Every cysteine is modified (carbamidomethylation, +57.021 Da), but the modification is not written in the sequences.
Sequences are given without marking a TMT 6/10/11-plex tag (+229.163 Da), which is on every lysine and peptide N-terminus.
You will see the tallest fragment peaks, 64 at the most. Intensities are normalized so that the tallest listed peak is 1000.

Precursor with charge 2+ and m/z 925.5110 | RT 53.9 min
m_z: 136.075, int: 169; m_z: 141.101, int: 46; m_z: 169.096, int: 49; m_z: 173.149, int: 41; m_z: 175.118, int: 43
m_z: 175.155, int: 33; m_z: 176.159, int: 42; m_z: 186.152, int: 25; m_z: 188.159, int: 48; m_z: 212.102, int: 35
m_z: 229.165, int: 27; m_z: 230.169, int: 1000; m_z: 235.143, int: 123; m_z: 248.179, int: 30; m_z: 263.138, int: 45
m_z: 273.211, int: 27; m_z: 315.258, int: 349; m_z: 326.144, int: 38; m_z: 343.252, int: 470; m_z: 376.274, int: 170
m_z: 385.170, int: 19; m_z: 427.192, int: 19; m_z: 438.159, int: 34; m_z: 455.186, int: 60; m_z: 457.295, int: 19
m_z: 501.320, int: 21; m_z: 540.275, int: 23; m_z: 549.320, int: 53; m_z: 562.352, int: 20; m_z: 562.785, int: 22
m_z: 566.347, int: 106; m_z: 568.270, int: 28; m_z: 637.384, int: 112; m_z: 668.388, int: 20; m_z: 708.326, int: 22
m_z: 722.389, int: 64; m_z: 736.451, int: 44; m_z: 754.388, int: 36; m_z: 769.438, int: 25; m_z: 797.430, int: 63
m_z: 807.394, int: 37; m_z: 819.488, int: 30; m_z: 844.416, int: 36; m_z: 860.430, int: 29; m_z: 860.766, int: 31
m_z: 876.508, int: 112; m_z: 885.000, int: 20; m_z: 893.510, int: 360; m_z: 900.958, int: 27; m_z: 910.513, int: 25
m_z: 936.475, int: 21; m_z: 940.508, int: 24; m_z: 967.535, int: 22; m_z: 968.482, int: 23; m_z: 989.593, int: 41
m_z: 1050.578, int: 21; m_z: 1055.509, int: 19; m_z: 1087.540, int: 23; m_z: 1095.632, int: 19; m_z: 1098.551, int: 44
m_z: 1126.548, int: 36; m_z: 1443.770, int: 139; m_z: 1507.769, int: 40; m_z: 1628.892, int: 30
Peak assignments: y1 376.27 | y2 566.35 | y3 637.38 | y4 736.45 | y6 940.51 | y12 1507.77 | y12²⁺ 754.39 | b1 343.25 | b5 668.39 | b6 797.43 | b7 910.51 | b8 967.54 | y2-NH3 549.32 | y5-CH4SO 819.49 | y6-CH4SO 876.51 | y7-CH4SO 989.59 | y12-CH4SO 1443.77 | y12-CH4SO²⁺ 722.39 | b9-CH4SO 1050.58 | a1 315.26 | a6 769.44 | p-CH4SO²⁺ 893.51 | int PGG 212.10 | int PGGN 326.14 | int PGGNE 455.19 | int PGGNEI 568.27 | intact tag 230.17
Sequence: LPGGNEIGM(ox)VAW(kyn)K
Confidence: 90%
Modifications: oxidation on M9 and oxidation to kynurenine on W12
Formula: C77[13C]8H138N18[15N]2O23S
Matched intensity: 72%
Bonds covered: 9 of 12
Neutral mass: 1849.007 Da

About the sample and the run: The sample analysed here came from Mus musculus. Protease: trypsin. The peptide ions were fragmented by HCD; the mass spectrometer was Q Exactive Plus.